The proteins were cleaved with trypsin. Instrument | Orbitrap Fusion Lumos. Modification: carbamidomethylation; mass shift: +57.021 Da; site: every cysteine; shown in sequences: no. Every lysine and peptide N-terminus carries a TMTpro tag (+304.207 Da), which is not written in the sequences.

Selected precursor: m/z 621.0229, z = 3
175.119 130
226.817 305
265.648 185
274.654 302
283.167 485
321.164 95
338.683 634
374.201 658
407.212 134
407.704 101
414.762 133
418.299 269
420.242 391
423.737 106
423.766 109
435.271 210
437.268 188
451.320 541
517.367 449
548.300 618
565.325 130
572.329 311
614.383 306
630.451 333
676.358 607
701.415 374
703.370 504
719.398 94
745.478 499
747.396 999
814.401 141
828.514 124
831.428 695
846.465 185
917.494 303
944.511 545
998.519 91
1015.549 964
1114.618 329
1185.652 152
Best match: IVLDTAN(deam)GASYK
Confidence: 0.95
Could also be: none
PTMs: deamidation on N7
Elemental formula: C71[13C]14H139N15[15N]4O26
Calculated mass: 1860.0490 Da
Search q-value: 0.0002
Species: Bdellovibrio bacteriovorus
Identified fragments: b1 at 418.30, y1 at 451.32, b2 at 517.37, y2 at 614.38, b3 at 630.45, y3 at 701.42, b4 at 745.48, b5-H2O at 828.51, y7-NH3 at 998.52